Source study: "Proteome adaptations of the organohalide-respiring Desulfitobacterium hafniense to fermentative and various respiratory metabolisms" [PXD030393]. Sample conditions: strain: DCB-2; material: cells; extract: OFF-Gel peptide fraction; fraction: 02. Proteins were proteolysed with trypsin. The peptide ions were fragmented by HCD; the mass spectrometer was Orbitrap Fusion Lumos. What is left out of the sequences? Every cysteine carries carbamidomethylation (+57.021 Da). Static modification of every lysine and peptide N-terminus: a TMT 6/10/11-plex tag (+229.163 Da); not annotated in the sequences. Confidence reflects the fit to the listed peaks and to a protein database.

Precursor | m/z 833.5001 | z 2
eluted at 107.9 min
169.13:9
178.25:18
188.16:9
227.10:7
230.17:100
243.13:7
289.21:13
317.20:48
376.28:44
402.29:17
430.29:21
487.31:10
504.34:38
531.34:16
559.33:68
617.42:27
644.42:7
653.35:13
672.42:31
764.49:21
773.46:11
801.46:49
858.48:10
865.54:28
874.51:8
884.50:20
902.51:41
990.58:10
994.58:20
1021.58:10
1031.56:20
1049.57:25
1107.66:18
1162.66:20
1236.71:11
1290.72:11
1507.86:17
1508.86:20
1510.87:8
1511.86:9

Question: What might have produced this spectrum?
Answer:
- SIELETFLQK	near certain

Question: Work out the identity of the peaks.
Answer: 230.17: cleaved tag | 243.13: internal IE | 289.21: a1 | 317.20: b1 | 376.28: y1 | 402.29: a2 | 430.29: b2 | 487.31: y2-NH3 | 504.34: y2 | 531.34: a3 | 559.33: b3 | 617.42: y3 | 644.42: a4 | 672.42: b4 | 764.49: y4 | 773.46: a5 | 801.46: b5 | 865.54: y5 | 874.51: a6 | 884.50: b6-H2O | 902.51: b6 | 994.58: y6 | 1021.58: a7 | 1031.56: b7-H2O | 1049.57: b7 | 1107.66: y7 | 1162.66: b8 | 1236.71: y8 | 1290.72: b9

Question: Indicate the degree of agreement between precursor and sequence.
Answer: That is an error of +6.1 ppm, since the calculated m/z is 833.4950.

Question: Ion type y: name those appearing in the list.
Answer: y1, y2, y3, y4, y5, y6, y7 and y8.